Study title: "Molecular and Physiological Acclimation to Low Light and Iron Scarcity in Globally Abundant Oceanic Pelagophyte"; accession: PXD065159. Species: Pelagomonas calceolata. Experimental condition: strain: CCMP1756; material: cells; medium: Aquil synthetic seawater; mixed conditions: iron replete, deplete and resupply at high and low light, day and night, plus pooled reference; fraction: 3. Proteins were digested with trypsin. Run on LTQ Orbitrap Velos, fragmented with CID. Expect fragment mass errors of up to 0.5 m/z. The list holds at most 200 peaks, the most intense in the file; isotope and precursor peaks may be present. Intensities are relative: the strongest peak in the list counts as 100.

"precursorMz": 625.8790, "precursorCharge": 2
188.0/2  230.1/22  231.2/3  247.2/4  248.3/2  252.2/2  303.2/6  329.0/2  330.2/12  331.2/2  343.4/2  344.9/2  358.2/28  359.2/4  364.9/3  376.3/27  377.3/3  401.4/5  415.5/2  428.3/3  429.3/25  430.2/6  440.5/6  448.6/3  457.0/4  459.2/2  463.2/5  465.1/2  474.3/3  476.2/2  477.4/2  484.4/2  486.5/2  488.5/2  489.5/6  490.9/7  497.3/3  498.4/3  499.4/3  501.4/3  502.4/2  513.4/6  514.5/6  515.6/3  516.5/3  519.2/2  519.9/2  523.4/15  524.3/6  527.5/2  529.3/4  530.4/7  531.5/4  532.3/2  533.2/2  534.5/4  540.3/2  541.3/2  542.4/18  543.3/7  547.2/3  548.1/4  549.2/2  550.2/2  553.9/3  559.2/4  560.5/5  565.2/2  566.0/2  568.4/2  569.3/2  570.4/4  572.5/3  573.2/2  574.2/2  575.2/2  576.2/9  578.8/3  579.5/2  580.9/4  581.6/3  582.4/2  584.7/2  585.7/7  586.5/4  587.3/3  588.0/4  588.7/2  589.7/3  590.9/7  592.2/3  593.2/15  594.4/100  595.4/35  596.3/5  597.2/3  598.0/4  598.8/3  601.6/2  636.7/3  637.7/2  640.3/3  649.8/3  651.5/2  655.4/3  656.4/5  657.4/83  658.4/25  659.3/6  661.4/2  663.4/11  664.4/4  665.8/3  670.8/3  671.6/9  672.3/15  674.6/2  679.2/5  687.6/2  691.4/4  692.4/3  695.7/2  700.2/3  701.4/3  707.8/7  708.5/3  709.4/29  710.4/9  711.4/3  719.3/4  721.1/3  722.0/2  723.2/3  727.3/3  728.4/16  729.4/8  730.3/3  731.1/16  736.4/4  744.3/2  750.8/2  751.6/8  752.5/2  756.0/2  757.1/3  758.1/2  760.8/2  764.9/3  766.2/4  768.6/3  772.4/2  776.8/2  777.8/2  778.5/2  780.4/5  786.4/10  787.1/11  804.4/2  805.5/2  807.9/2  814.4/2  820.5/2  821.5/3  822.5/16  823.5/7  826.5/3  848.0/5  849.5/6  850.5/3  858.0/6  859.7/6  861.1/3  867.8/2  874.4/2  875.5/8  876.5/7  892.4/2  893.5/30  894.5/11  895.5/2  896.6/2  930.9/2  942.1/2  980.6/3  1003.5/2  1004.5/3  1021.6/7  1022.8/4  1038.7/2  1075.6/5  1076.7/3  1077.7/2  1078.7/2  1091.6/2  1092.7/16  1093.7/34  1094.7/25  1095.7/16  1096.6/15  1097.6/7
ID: (tmt)-QALDAFK(tmt) - 0.99
Modified residues: a TMT 6/10/11-plex tag on the N-terminus and a TMT 6/10/11-plex tag on K7
Molecular formula: C52[13C]8H97N11[15N]2O15
Calculated monoisotopic mass: 1249.7436 Da
Precursor mass error: -0.1 ppm
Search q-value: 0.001
From protein: EF-hand domain-containing protein (PECAL_2P21010, A0A8J2X090)
Residues: 392-398
Organism: Pelagomonas calceolata
Annotation:
m/z 330.2: a1
m/z 358.2: b1
m/z 376.3: y1
m/z 377.3: y1 13C
m/z 429.3: b2
m/z 430.2: b2 13C
m/z 523.4: y2
m/z 542.4: b3
m/z 543.3: b3 13C
m/z 594.4: y3
m/z 595.4: y3 13C
m/z 640.3: b4-NH3
m/z 657.4: b4
m/z 658.4: b4 13C
m/z 691.4: y4-H2O
m/z 709.4: y4
m/z 728.4: b5
m/z 729.4: b5 13C
m/z 822.5: y5
m/z 823.5: y5 13C
m/z 875.5: b6
m/z 893.5: y6
m/z 894.5: y6 13C